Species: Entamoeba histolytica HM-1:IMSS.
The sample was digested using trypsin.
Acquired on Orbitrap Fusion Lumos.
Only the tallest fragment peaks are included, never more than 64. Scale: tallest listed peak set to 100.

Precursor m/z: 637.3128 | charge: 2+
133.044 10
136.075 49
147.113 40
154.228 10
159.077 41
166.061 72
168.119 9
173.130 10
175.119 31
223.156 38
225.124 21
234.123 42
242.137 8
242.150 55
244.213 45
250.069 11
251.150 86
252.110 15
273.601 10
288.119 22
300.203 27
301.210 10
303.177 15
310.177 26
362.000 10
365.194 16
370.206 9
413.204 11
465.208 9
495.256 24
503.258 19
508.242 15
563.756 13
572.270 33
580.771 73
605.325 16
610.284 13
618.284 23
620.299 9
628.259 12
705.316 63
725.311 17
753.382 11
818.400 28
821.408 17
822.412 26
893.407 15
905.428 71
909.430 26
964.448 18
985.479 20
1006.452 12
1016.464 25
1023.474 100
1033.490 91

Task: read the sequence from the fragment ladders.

The neutral mass calculated from the precursor m/z 637.3128 and charge 2+ is 1272.611 Da.

y ions read from the C-terminal end; the starting point is water plus a proton (19.018):
y1 147.113: +128.095 = K
y2 310.177: +163.064 = Y
y4 495.256: +185.079 = a gap that fits A + N, or G + Q (order open)
y5 610.284: +115.028 = D
y6 725.311: +115.027 = D
y8 909.430: +184.119 = a gap that fits A + L/I (order open)
y9 1023.474: +114.044 = N
Intact peptide (MH+) less the final y ion: 250.14 = a gap that fits H + L/I (order open)

b series, N-terminal residue first, counted from a proton (1.007):
b2 251.150: +250.143 = a gap that fits H + L/I (order open)
b3 365.194: +114.044 = N
b ion 893.407: +528.213 = residues not identified by this step
b ion 964.448: +71.041 = A
Last b ion to MH+ minus water: 291.16 = a gap that fits K + Y (order open)

The complement of y 495.256 lies 114.04 from b 893.407: N

Putting the steps together: [250.143]N[184.119]DDNAYK. This is not a full sequence.

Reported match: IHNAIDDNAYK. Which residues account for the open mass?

250.143 Da is IH, whose residues add up to 250.143.
184.119 Da is AI, whose residues add up to 184.121.
Calculated mass 1272.610 Da; observed 1272.611 Da.

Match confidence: 99%
Annotated peaks:
136.08 imm. Y
147.11 y1
223.16 a2
251.15 b2
310.18 y2
365.19 b3
495.26 y4
580.77 y10++
610.28 y5
725.31 y6
893.41 b8
909.43 y8
964.45 b9
1006.45 y9-NH3
1023.47 y9